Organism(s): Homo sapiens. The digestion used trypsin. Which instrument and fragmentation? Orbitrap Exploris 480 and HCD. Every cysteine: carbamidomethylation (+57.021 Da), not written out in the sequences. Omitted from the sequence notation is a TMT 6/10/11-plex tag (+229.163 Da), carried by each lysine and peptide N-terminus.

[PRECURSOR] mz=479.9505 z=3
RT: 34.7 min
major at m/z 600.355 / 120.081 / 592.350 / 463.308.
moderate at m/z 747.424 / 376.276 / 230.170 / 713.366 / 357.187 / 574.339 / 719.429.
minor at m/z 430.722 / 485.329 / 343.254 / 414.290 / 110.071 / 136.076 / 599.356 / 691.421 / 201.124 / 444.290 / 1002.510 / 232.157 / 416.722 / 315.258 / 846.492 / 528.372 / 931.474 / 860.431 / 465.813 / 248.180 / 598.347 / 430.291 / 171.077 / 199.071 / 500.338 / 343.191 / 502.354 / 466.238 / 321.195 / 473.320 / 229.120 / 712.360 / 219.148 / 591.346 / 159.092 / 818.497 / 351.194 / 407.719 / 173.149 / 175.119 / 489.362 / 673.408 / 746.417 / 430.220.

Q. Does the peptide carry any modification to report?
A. None.

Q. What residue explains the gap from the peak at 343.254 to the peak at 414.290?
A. The peaks are 71.036 apart, matching alanine (A) with residue mass 71.037.

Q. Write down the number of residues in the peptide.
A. Length: 9 residues.

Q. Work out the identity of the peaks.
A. immonium F (120.081) | internal VE-CO (201.124) | internal VE (229.120) | tag ion (230.170) | y2(2+) (232.157) | a1 (315.258) | b1 (343.254) | y1 (376.276) | b2 (414.290) | y2 (463.308) | b3 (485.329) | y3-H2O (574.339) | y3 (592.350) | b4 (600.355) | y4-H2O (673.408) | y4 (691.421) | a5 (719.429) | b5 (747.424) | a6 (818.497) | b6 (846.492)

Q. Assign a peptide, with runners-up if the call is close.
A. LAADFVESK [high]